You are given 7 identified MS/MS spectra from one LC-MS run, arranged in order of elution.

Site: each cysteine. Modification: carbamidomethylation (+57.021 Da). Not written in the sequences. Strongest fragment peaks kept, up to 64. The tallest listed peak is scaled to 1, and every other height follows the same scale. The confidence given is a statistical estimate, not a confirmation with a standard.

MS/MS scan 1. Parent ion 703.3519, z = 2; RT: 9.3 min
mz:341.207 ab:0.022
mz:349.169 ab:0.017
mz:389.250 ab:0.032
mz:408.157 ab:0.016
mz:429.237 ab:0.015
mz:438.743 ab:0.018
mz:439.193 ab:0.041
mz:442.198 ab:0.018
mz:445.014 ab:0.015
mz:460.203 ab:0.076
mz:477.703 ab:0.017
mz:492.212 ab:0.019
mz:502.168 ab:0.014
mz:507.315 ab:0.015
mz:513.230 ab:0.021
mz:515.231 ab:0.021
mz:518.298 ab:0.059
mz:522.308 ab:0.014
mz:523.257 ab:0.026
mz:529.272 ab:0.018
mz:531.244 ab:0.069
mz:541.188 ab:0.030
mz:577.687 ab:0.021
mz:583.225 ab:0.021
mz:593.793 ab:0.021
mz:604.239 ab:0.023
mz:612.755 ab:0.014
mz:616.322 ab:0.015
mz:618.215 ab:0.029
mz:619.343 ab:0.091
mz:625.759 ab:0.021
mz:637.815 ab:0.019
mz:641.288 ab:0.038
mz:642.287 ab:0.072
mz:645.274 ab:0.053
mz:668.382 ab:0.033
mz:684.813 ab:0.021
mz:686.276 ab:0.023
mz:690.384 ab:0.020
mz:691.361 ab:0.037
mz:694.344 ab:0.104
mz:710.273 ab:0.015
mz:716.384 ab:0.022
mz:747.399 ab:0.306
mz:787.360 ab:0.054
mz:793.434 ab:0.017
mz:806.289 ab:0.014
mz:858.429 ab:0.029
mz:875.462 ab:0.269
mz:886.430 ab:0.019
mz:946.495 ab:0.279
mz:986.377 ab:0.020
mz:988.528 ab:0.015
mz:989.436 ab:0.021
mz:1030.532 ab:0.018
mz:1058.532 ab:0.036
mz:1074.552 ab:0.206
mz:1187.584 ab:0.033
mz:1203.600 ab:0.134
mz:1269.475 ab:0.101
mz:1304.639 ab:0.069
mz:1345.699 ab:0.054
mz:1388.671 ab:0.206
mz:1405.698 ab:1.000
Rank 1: TTEQAQGATELTR (confidence 0.99)
Chemical formula: C56H96N18O24 | Calculated monoisotopic mass: 1404.6845 Da | Intensity explained: 69% | Residues whose order the peaks leave open: L11-R13
Assignments: 389.250 (y3), 518.298 (y4), 619.343 (y5), 690.384 (y6), 747.399 (y7), 875.462 (y8), 946.495 (y9), 1074.552 (y10), 1203.600 (y11), 1304.639 (y12), 460.203 (b4), 531.244 (b5), 787.360 (b8), 858.429 (y8-NH3), 529.272 (y10-NH3^2), 593.793 (y11-NH3^2), 442.198 (b4-H2O), 513.230 (b5-H2O), 641.288 (b6-H2O), 694.344 (parent-H2O^2), 1405.698 (parent)

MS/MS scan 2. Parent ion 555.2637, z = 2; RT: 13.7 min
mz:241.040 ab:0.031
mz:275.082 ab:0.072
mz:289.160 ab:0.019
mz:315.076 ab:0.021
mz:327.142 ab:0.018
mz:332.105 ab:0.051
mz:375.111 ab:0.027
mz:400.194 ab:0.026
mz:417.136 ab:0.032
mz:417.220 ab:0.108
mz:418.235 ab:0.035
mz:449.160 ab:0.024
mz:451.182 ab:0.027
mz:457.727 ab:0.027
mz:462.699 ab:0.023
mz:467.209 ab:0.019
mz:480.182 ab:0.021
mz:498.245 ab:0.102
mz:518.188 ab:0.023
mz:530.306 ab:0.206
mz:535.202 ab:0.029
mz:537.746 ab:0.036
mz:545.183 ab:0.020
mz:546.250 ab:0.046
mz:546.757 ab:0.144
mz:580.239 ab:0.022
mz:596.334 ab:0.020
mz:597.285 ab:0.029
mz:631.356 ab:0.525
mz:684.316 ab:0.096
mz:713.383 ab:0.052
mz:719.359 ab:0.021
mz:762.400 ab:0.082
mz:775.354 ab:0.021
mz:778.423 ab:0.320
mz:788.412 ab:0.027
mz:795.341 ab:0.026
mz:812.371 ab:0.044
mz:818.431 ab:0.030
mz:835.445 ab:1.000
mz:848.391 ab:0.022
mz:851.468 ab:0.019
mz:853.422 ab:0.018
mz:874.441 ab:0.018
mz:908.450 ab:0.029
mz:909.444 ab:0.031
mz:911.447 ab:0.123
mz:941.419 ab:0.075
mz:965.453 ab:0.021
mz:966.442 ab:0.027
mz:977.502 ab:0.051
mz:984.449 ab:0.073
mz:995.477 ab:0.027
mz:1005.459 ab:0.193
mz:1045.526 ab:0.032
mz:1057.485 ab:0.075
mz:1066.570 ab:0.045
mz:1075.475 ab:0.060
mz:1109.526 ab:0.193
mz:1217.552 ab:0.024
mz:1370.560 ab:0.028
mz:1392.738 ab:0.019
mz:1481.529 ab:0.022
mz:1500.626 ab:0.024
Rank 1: NCGFTLQNR (confidence 0.99)
Chemical formula: C45H72N16O15S | Calculated monoisotopic mass: 1108.5084 Da | Intensity explained: 59% | Residues whose order the peaks leave open: N8-R9
Assignments: 289.160 (y2), 417.220 (y3), 530.306 (y4), 631.356 (y5), 778.423 (y6), 835.445 (y7), 995.477 (y8), 498.245 (y8^2), 275.082 (b2), 332.105 (b3), 400.194 (y3-NH3), 315.076 (b3-NH3), 546.757 (parent-NH3^2), 1109.526 (parent)

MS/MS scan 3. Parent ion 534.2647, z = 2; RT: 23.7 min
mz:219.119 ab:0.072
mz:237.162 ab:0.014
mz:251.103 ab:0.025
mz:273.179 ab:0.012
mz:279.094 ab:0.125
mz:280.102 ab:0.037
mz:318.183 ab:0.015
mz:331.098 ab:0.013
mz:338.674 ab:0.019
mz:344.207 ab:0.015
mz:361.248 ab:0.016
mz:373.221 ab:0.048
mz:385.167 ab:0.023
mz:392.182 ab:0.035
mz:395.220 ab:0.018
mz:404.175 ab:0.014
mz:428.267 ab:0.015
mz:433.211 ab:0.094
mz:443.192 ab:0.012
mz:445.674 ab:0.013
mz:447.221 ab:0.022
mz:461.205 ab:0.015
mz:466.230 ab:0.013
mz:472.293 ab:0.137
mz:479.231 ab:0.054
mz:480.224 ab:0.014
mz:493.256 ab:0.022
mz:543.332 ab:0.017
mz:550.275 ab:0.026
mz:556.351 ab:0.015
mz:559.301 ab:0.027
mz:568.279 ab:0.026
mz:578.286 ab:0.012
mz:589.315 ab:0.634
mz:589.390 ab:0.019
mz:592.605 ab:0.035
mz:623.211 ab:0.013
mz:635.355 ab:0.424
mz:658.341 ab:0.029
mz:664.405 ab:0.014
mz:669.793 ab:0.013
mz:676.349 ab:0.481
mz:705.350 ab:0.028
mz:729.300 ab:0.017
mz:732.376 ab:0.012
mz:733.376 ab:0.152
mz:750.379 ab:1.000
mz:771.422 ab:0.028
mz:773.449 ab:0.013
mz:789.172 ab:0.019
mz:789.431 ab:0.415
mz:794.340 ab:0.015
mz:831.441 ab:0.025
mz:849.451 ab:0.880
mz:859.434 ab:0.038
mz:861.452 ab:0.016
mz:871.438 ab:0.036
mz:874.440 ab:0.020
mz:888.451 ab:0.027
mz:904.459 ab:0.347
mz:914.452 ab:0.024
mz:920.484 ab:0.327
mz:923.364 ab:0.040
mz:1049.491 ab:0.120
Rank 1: YDLSPMSVR (confidence 0.99)
Chemical formula: C46H74N12O15S | Calculated monoisotopic mass: 1066.5117 Da | Intensity explained: 35% | Residues whose order the peaks leave open: P5-S7, V8-R9
Assignments: 589.315 (y5), 676.349 (y6), 338.674 (y6^2), 789.431 (y7), 395.220 (y7^2), 904.459 (y8), 279.094 (b2), 392.182 (b3), 794.340 (b7), 658.341 (y6-H2O), 771.422 (y7-H2O), 461.205 (b4-H2O), 251.103 (a2)

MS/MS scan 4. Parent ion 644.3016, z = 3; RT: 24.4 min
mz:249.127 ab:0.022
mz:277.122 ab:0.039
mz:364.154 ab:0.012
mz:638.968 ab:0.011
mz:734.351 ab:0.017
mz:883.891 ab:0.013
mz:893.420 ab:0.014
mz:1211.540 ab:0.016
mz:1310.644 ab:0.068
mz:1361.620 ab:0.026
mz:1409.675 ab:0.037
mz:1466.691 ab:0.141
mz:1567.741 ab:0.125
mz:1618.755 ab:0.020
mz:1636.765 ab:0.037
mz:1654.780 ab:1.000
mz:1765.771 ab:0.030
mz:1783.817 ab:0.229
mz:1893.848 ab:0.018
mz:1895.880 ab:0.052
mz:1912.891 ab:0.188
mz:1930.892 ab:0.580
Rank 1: FESTGVVDRDCELEFK (confidence 0.90)
Chemical formula: C83H127N21O30S | Calculated monoisotopic mass: 1929.8778 Da | Intensity explained: 84% | Residues whose order the peaks leave open: D8-K16
Assignments: 1211.540 (y9), 1409.675 (y11), 1466.691 (y12), 1567.741 (y13), 1654.780 (y14), 1783.817 (y15), 277.122 (b2), 364.154 (b3), 1636.765 (y14-H2O), 883.891 (b15-H2O^2), 249.127 (a2), 1930.892 (parent)

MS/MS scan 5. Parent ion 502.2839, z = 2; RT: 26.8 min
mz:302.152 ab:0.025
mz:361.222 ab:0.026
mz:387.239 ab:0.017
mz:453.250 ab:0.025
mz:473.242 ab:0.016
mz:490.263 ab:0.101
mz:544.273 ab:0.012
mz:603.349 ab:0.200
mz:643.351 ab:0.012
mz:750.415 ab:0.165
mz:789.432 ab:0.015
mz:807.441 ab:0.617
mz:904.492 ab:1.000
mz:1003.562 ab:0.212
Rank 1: VPGFLESVR (confidence 0.99)
Chemical formula: C46H74N12O13 | Calculated monoisotopic mass: 1002.5498 Da | Intensity explained: 98% | Residues whose order the peaks leave open: S7-R9
Assignments: 361.222 (y3), 490.263 (y4), 603.349 (y5), 750.415 (y6), 807.441 (y7), 904.492 (y8), 643.351 (b6), 473.242 (y4-NH3), 789.432 (y7-H2O), 1003.562 (parent), 302.152 (int. PGF)

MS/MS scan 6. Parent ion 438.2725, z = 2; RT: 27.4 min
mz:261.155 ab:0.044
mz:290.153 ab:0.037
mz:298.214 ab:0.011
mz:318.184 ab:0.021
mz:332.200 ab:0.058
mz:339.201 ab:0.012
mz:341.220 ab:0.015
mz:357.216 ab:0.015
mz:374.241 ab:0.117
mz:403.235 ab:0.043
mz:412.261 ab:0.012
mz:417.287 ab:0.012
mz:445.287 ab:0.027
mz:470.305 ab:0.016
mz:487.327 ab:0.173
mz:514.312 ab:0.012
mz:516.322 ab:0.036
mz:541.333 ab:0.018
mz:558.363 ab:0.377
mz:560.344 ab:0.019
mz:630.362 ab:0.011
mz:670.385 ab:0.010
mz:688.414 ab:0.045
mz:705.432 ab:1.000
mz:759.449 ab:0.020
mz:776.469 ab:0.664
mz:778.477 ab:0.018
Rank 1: VAFALLNK (confidence 0.99)
Chemical formula: C42H70N10O10 | Calculated monoisotopic mass: 874.5276 Da | Intensity explained: 92% | Protein match: Synaptobrevin protein (AM587_10014908, W2HFU5) | Taxon: Phytophthora nicotianae | Residues whose order the peaks leave open: N7-K8
Assignments: 261.155 (y2), 374.241 (y3), 487.327 (y4), 558.363 (y5), 705.432 (y6), 776.469 (y7), 318.184 (b3), 357.216 (y3-NH3), 541.333 (y5-NH3), 759.449 (y7-NH3), 290.153 (int. AFA), 298.214 (int. ALL), 332.200 (int. FAL), 341.220 (int. LLN), 403.235 (int. AFAL)

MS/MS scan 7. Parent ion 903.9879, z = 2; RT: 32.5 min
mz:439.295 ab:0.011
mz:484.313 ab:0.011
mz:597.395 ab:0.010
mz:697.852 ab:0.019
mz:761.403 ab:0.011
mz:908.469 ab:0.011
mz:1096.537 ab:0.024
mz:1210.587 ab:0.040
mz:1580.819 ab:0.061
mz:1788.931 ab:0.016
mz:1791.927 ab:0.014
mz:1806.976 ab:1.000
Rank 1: LLSVAINGMFDKEELK (confidence 0.90)
Chemical formula: C81H135N19O25S | Calculated monoisotopic mass: 1805.9597 Da | Intensity explained: 97% | Protein match: Isoamyl acetate-hydrolyzing esterase 1 (AM587_10006427, W2MNL8) | Taxon: Phytophthora nicotianae | Residues whose order the peaks leave open: S3-V4, G8-M9, D11-K16
Assignments: 761.403 (y6), 908.469 (y7), 1096.537 (y9), 1210.587 (y10), 697.852 (y12^2), 1580.819 (y14), 484.313 (b5), 597.395 (b6), 1806.976 (parent)

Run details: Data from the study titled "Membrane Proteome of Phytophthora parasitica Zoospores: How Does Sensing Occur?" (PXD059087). The biological source of the sample is Phytophthora nicotianae. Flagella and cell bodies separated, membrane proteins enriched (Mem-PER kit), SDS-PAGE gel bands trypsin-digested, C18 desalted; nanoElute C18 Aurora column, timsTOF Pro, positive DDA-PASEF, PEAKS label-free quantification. Experimental condition: material: zoospore flagella membrane fraction; time: zoospore stage; medium: V8 liquid medium, then 2% water agar for 7 days, zoospores released in water; extract: membrane-enriched (Mem-PER), SDS-PAGE gel band in-gel tryptic digest. Proteins were proteolysed with trypsin. The peptides were measured on timsTOF Pro.